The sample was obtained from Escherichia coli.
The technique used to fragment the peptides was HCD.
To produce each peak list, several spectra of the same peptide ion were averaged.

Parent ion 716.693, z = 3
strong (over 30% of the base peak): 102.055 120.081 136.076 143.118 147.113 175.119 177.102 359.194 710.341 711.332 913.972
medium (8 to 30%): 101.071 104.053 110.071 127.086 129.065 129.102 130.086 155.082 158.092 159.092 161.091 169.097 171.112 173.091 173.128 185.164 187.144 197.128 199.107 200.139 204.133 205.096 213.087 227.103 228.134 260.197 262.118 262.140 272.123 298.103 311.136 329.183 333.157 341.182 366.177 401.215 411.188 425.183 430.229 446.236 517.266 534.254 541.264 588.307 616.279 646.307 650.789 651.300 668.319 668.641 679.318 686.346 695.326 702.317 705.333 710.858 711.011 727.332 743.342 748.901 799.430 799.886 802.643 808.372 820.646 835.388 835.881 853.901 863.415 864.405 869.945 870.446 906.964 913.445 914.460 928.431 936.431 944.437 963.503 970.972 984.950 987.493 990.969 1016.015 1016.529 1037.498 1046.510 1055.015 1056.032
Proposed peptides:
1) GFGALSLADM[Oxidation]AEAVLQQAPDK: 0.99
Modified residues: oxidation on M10
Elemental formula: C93H150N24O32S
Species: Escherichia coli
Fragment matches: Imm-Q = 101.07; Imm-E = 102.06; Imm-M = 104.05; Imm-F = 120.08; y1-H2O = 129.10; y1-NH3 = 130.09; y1 = 147.11; a2 = 177.10; b2 = 205.10; b3 = 262.12; y2 = 262.14; internal-AEA = 272.12; internal-GALS = 329.18; b4 = 333.16; y3-H2O = 341.18; y3 = 359.19; y4 = 430.23; b5 = 446.24; y5-NH3 = 541.26; y6 = 686.35; p-NH3(3+) = 711.01; y14-NH3(2+) = 743.34; y7 = 799.43; y15-NH3(2+) = 799.89